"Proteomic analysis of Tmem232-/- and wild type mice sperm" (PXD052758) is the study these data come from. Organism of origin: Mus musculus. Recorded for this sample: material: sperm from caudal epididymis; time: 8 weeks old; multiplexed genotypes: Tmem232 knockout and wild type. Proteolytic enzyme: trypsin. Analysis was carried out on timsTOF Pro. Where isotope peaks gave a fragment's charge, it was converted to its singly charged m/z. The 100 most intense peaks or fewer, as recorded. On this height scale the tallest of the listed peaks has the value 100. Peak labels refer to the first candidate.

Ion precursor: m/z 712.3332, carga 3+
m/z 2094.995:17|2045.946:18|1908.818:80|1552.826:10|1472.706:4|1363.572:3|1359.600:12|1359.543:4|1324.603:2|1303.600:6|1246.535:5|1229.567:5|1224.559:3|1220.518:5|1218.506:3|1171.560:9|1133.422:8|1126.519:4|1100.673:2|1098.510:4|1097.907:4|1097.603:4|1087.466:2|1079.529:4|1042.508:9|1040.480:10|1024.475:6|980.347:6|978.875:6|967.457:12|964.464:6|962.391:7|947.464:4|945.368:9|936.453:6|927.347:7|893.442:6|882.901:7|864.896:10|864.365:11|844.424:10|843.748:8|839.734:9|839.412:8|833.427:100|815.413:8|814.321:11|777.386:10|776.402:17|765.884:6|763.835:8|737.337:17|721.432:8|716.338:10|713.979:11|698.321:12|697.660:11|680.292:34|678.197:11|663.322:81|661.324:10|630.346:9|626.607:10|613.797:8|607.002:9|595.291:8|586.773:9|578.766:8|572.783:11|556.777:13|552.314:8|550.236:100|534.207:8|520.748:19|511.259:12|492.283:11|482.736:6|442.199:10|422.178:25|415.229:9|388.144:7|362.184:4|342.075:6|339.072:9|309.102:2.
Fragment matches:
422.178 → y3
550.236 → y4
663.322 → y5
776.402 → y6
833.427 → y7
964.464 → y8
482.736 → y8^2
1224.559 → y10
1908.818 → y15
1040.480 → b8
520.748 → b8^2
1359.600 → b11
680.292 → b11^2
815.413 → y7-H2O
864.365 → y14-H2O^2
893.442 → b7-H2O
Candidate peptides: {"LIYDKYDEMMGLLQSC[Carbamidomethyl]R": "near certain, 99%"}
Molecular formula: C92H147N23O29S3
Error: -5.6 ppm
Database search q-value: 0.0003
Species: Mus musculus
Residues the ladder does not order: Y3-D7, S15-R17